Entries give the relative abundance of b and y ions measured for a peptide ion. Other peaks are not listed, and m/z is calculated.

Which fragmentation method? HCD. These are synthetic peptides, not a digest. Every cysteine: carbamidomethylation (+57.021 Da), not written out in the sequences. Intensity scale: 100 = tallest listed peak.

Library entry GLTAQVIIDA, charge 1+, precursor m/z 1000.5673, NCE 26
272.160 9 b3
343.198 10 b4
471.256 25 b5
570.325 100 b6
658.377 5 y6
683.409 100 b7
796.493 30 b8
911.520 8 b9

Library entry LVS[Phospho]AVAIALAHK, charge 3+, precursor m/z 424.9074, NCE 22
147.113 5 y1
213.160 24 b2
234.650 8 y4++
270.169 24 y5++
284.172 11 y2
326.711 12 y6++
355.209 25 y3
362.229 9 y7++
380.158 3 b3
411.763 7 y8++
447.282 7 y9++
451.195 4 b4
468.293 44 y4
530.781 61 y10++
539.330 100 y5
550.264 19 b5
563.805 2 b11++
580.315 19 y11++
621.301 38 b6
652.414 21 y6
723.451 26 y7
734.385 7 b7
805.422 4 b8
822.520 2 y8

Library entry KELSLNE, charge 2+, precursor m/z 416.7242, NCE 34
148.060 100 y1
258.145 25 b2
262.103 30 y2
371.229 39 b3
458.261 56 b4
571.345 23 b5
685.388 7 b6

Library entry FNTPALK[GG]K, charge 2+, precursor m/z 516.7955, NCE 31
147.113 7 y1
262.119 61 b2
335.716 18 y5++
363.166 17 b3
386.240 6 y6++
389.251 19 y2
502.335 15 y3
573.372 13 y4
670.425 100 y5
771.472 32 y6
885.515 7 y7

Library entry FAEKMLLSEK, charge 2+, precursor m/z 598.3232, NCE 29
147.113 50 y1
219.113 70 b2
276.155 14 y2
348.155 25 b3
363.187 52 y3
424.749 14 y7++
476.271 31 y4
489.270 33 y8++
524.789 84 y9++
607.291 15 b5
720.396 100 y6
833.459 23 b7
848.491 56 y7
920.491 9 b8
977.534 72 y8
1048.571 24 y9
1049.534 17 b9

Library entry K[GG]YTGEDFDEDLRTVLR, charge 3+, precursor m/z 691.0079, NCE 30
136.074 2 imm. Y
175.119 5 y1
379.256 23 y6++
406.208 11 b2
436.769 2 y7++
488.319 2 y4
501.291 10 y8++
507.256 7 b3
558.804 1 y9++
564.278 1 b4
632.338 13 y10++
689.852 9 y11++
754.373 4 y12++
757.504 3 y6
782.884 33 y13++
808.347 1 b6
833.408 100 y14++
914.939 24 y15++
1314.512 1 b10

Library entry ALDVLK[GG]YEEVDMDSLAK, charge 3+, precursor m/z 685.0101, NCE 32
147.113 14 y1
185.128 69 b2
218.150 24 y2
300.155 100 b3
331.234 11 y3
377.727 1 b6++
390.184 1 y7++
399.224 32 b4
418.266 38 y4
439.718 2 y8++
512.308 10 b5
533.293 29 y5
664.333 43 y6
754.446 9 b6
771.361 32 y12++
779.360 99 y7
827.903 20 y13++
877.438 6 y14++
878.429 55 y8
917.509 4 b7
934.951 4 y15++
1007.471 42 y9
1046.552 4 b8
1136.514 48 y10
1175.594 7 b9
1299.577 73 y11
1541.715 7 y12

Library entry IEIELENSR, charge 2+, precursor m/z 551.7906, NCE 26
243.134 68 b2
356.218 11 b3
376.194 8 y3
430.727 6 y7++
485.261 6 b4
505.237 17 y4
618.321 38 y5
747.363 52 y6
860.447 100 y7
989.490 28 y8

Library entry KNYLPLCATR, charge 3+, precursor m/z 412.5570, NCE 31
136.074 5 imm. Y
175.119 19 y1
243.145 7 b2
254.121 6 y4++
276.167 10 y2
347.204 34 y3
359.189 5 y6++
406.208 16 b3
507.234 100 y4
519.293 65 b4
616.345 12 b5
620.318 21 y5
717.371 12 y6
729.429 5 b6

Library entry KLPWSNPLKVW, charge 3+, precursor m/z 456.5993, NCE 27
205.097 13 y1
242.186 14 b2
263.163 13 b4++
304.166 7 y2
306.679 2 b5++
321.702 100 y5++
339.239 18 b3
363.700 1 b6++
378.724 4 y6++
412.227 1 b7++
432.261 13 y3
525.318 12 b4
545.345 15 y4
563.806 7 y9++
612.350 11 b5
642.397 59 y5
726.393 6 b6
756.440 2 y6
843.472 1 y7

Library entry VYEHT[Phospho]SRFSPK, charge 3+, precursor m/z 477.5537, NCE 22
147.113 7 y1
244.166 6 y2
263.139 26 b2
361.203 31 y6++
392.182 4 b3
451.710 4 y7++
520.240 32 y8++
584.761 67 y9++
594.248 9 b9++
642.774 3 b10++
666.293 100 y10++
710.255 5 b5

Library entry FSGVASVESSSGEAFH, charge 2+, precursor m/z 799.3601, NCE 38
156.077 100 y1
235.108 19 b2
292.129 23 b3
303.145 35 y2
374.182 22 y3
391.198 5 b4
503.225 3 y4
560.246 10 y5
647.278 8 y6
734.310 8 y7
821.342 11 y8
950.385 10 y9
1049.453 5 y10
1136.485 8 y11
1207.523 6 y12

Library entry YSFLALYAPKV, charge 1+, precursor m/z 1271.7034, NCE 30
246.181 23 y2
251.103 4 b2
343.234 100 y3
398.171 26 b3
414.271 56 y4
511.255 25 b4
577.334 44 y5
582.292 66 b5
690.419 20 y6
695.376 55 b6
761.456 15 y7
858.440 17 b7
874.540 5 y8
929.477 16 b8
1021.608 6 y9

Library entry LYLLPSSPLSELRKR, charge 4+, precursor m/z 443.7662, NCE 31
175.119 10 y1
277.155 34 b2
286.703 7 y4++
303.214 2 y2
333.542 30 y8+++
362.552 2 y9+++
390.239 31 b3
394.741 19 y6++
423.914 11 y11+++
451.283 24 y7++
499.809 100 y8++
503.323 10 b4
543.325 22 y9++
572.399 1 y4
586.841 22 y10++
600.376 1 b5
635.367 22 y11++
691.909 3 y12++
788.474 2 y6